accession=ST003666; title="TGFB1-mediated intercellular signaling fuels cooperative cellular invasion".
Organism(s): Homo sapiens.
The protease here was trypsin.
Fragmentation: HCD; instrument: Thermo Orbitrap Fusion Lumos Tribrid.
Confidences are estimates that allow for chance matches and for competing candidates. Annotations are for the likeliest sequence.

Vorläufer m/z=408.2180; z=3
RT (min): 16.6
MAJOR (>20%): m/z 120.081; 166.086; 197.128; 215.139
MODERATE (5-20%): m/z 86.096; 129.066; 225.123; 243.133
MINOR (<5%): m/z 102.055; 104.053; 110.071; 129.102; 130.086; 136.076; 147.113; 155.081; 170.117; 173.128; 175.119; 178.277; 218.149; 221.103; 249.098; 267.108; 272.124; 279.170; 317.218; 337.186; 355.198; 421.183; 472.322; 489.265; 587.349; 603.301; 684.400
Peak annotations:
y1 +K: 147.113
y2 +A: 218.149
y3 +V: 317.218
y5 +GD: 489.265
b2 +EH: 267.108
b4 +PG: 421.183
y1-H2O: 129.102
y1-NH3: 130.086
b2-H2O: 249.098
a1: 102.055
Imm-L/I: 86.096
Imm-H: 110.071
Shortlist:
  EHPGLSIGDVAK 0.90
Chemical formula: C53H87N15O18
Calculated mass: 1221.6354 Da
Precursor error: -2.6 ppm
Cleavages seen: 6 of 11
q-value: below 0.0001
Precursor neutral mass: 1221.632 Da
Residues the ladder does not order: E1-H2, P3-G4, L5-I7, G8-D9